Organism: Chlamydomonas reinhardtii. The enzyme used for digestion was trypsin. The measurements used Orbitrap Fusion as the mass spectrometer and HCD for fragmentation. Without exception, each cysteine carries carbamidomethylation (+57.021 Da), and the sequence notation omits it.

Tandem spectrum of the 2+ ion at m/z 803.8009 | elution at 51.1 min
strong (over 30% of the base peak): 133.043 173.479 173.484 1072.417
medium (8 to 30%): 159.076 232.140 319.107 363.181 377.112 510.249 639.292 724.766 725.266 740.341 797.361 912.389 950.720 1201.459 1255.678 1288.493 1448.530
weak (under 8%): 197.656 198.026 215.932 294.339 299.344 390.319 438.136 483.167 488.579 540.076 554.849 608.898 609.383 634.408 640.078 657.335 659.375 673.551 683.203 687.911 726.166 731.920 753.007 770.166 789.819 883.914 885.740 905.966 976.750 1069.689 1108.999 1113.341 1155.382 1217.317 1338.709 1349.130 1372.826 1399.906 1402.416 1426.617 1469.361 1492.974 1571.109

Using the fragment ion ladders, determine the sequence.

The precursor, m/z 803.8009 with charge state 2+, has neutral mass 1605.587 Da.

Here is the y series, read from the C-terminus and starting from water plus a proton (19.018):
y2 232.140: +213.122 = a gap consistent with G + R, or N + V
y3 363.181: +131.041 = M
y4 510.249: +147.068 = F
y5 639.292: +129.043 = E
y6 740.341: +101.049 = T
y7 797.361: +57.020 = G
y8 912.389: +115.028 = D
y9 1072.417: +160.028 = C(+57.02)
y10 1201.459: +129.042 = E
y11 1288.493: +87.034 = S
y12 1448.530: +160.037 = C(+57.02)
Subtract the last y ion from the whole peptide (MH+): 158.06 = a gap consistent with A + S, or G + T

b series from the N-terminal end, starting value H+ (1.007):
b2 159.076: +158.069 = a gap consistent with A + S, or G + T
b3 319.107: +160.031 = C(+57.02)

The steps fix [158.069]CSECDGTEFM[213.122], where a mass stands for residues that they leave open.

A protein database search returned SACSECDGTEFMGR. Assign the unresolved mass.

- SA: calculated 158.069, observed 158.069
- GR: calculated 213.123, observed 213.122
The peptide's calculated mass is 1605.586 Da.

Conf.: 99%
What each peak is: 232.14 y2; 363.18 y3; 510.25 y4; 639.29 y5; 740.34 y6; 797.36 y7; 912.39 y8; 1072.42 y9; 1201.46 y10; 1288.49 y11; 1448.53 y12; 724.77 y12(2+); 159.08 b2; 319.11 b3; 377.11 CSE internal; 133.04 imm(C(cam)); 725.27 y12(2+) iso1